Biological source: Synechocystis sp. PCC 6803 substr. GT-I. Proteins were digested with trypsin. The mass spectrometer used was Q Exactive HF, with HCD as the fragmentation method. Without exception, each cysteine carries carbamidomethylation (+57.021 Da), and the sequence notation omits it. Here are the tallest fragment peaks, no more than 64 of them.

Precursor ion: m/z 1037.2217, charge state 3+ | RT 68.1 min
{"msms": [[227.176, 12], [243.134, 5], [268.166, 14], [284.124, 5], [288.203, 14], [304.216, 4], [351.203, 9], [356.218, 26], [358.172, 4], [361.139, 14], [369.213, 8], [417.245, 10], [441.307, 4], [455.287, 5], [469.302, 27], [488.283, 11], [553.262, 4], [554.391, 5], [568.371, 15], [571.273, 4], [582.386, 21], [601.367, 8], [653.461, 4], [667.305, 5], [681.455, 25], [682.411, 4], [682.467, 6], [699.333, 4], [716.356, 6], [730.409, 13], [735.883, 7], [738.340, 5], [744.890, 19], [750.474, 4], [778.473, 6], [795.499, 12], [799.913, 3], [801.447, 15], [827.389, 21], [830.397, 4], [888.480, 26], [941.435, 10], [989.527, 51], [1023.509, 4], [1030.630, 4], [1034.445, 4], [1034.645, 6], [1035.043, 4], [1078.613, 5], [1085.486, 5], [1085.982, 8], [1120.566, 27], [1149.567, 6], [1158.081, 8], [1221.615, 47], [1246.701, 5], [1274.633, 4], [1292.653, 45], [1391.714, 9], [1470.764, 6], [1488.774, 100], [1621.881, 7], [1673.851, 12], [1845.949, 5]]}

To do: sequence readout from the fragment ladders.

The 3+ precursor at m/z 1037.2217 corresponds to a neutral mass of 3108.643 Da.

y ladder as read from the C-terminus, with water plus a proton (19.018) as the base:
y2 288.203: +269.185 = a mass that would fit L/I + R
y3 417.245: +129.042 = E
y4 488.283: +71.038 = A
y5 601.367: +113.084 = L/I
y6 730.409: +129.042 = E
y7 801.447: +71.038 = A
y8 888.480: +87.033 = S
y9 989.527: +101.047 = T
y10 1120.566: +131.039 = M
y11 1221.615: +101.049 = T
y12 1292.653: +71.038 = A
y13 1391.714: +99.061 = V
y14 1488.774: +97.060 = P
y16 1673.851: +185.077 = a mass that would fit A + N, or G + Q
y18 1845.949: +172.098 = a mass that would fit A + T
Final y -> MH+: 1263.70 = a stretch of undetermined residues

Reading the b ions from the N-terminus, with a proton (1.007) as the start:
b2 227.176: +226.169 = possibly L/I + L/I
b3 356.218: +129.042 = E
b4 469.302: +113.084 = L/I
b5 582.386: +113.084 = L/I
b6 681.455: +99.069 = V
b7 795.499: +114.044 = N
b? 1078.613: +283.114 = a mass that would fit P + W
b? 1621.881: +543.268 = a stretch of undetermined residues

The complement of y 1845.949 lies 186.10 from b 1078.613: a mass that would fit W, or S + V

Putting the steps together: <226.169>ELLVN<283.114><186.10><172.098><185.077>PVATMTSAELAE<269.185>. This is not a full sequence. Leu and Ile weigh the same, so both are written L.

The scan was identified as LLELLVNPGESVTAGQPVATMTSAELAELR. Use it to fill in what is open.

226.169 Da is LL, whose residues add up to 226.168.
283.114 Da is PGE, whose residues add up to 283.117.
186.10 Da is SV, whose residues add up to 186.100.
172.098 Da is TA, whose residues add up to 172.085.
185.077 Da is GQ, whose residues add up to 185.080.
269.185 Da is LR, whose residues add up to 269.185.
The peptide's calculated mass is 3108.638 Da.

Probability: 99%
Peak annotations:
1488.774	y14
989.527	y9
1221.615	y11
1292.653	y12
469.302	b4
1120.566	y10
356.218	b3
888.480	y8
681.455	b6
582.386	b5
744.890	y14(2+)
801.447	y7
268.166	internal PVA
288.203	y2
730.409	y6
227.176	b2
795.499	b7
1673.851	y16
488.283	y4
417.245	y3
1391.714	y13
601.367	y5
369.213	internal PVAT
1158.081	y23(2+)
1621.881	b16
735.883	y14-H2O(2+)
1470.764	y14-H2O
1149.567	y23-NH3(2+)
778.473	b7-NH3
243.134	internal LE
1845.949	y18
455.287	internal ELLV
284.124	internal PGE
554.391	a5
1078.613	b10
1246.701	b12-H2O
358.172	internal TAGQ
441.307	a4
1274.633	y12-H2O
571.273	internal PGESVT
653.461	a6
799.913	y15-H2O(2+)